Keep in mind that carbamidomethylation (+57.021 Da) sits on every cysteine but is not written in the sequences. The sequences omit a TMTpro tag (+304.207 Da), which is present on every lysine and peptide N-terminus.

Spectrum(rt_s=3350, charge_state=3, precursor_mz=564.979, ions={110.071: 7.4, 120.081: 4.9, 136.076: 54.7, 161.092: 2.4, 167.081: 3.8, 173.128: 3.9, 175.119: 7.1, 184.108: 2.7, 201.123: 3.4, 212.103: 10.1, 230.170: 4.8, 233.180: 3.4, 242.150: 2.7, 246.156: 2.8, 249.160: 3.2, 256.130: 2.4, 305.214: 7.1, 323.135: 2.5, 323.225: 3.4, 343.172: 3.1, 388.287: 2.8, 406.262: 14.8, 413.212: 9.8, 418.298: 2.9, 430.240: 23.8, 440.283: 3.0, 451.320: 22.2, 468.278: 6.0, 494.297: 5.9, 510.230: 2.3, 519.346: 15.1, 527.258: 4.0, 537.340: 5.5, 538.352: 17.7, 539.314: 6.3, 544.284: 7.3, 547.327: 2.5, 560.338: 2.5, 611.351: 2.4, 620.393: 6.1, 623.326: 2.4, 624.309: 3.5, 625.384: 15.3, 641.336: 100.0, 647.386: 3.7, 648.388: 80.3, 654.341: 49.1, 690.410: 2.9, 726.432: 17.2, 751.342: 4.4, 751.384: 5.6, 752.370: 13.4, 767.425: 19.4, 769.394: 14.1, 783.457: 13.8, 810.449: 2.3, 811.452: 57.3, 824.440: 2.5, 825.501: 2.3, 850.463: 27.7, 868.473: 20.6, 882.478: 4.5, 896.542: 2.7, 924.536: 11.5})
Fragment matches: 175.119 y1, 430.240 y4, 544.284 y5, 641.336 y6, 769.394 y7, 882.478 y8, 406.262 b1, 519.346 b2, 648.388 b3, 811.452 b4, 924.536 b5, 413.212 y4-NH3, 527.258 y5-NH3, 623.326 y6-H2O, 624.309 y6-NH3, 751.384 y7-H2O, 752.370 y7-NH3, 620.393 a3, 783.457 a4, 896.542 a5, 184.108 int(PN-CO), 212.103 int(PN), 242.150 int(LQ), 256.130 int(PAS), 136.076 imm Y, 305.214 tag ion
Best hit: TIEYLQPNPASR
Confidence: firm
Could also be: none
Formula: C69[13C]7H122N18[15N]2O23
Calculated mass: 1691.9167 Da
Intensity explained: 62%
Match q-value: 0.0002
Measured neutral mass: 1691.915 Da
Order not shown by the fragments: P9-S11

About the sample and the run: The sample was prepared from Rattus norvegicus. Experimental condition: material: hippocampus; time: aged (70 weeks old at start); tmt mix: ethanol gavage and water gavage rats; fraction: 17. The protein sample was treated with trypsin for digestion. Tandem mass spectra were obtained on Q Exactive HF.